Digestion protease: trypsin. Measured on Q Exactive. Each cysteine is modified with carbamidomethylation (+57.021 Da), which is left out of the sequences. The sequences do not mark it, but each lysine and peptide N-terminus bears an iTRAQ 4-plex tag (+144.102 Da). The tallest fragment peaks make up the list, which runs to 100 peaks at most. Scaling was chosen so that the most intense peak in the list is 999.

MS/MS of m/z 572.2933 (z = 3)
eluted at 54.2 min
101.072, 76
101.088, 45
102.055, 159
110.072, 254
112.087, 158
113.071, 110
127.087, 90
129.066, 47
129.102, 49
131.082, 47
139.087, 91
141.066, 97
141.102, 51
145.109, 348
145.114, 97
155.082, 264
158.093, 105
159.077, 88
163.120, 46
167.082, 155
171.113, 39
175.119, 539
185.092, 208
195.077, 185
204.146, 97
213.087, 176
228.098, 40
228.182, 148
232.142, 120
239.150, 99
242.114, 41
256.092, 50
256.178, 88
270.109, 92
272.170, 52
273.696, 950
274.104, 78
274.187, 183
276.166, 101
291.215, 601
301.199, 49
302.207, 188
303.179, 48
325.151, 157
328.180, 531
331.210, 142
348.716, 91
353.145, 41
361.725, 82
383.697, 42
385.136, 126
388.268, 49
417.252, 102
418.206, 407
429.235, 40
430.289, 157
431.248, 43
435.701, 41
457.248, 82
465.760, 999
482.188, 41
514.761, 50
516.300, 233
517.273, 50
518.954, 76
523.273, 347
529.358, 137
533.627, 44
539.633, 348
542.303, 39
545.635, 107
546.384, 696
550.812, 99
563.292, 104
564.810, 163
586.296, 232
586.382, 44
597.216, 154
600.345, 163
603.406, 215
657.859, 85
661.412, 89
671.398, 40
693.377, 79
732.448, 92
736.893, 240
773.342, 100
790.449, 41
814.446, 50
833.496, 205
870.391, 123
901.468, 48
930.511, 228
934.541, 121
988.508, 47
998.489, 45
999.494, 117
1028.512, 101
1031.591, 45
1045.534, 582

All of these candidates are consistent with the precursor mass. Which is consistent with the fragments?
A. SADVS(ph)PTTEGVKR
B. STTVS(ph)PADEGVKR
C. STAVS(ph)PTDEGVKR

A = SADVS(ph)PTTEGVKR.

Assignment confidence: 0.99
Assignments: 102.055 is immonium E | 112.087 is immonium R-NH3 | 145.109 is tag ion | 158.093 is y1-NH3 | 175.119 is y1 | 204.146 is a1 | 232.142 is b1 | 273.696 is y3 2+ | 302.207 is y4 2+ | 303.179 is b2 | 417.252 is y6 2+ | 418.206 is b3 | 430.289 is y2-NH3 | 516.300 is y8 2+ | 517.273 is b4 | 529.358 is y3-NH3 | 539.633 is precursor-H3PO4 3+ | 546.384 is y3 | 550.812 is y9-H3PO4 2+ | 586.296 is b5-H3PO4 | 586.382 is y4-NH3 | 600.345 is y10-H3PO4 2+ | 603.406 is y4 | 657.859 is y11-H3PO4 2+ | 693.377 is y12-H3PO4 2+ | 732.448 is y5 | 833.496 is y6 | 934.541 is y7 | 1031.591 is y8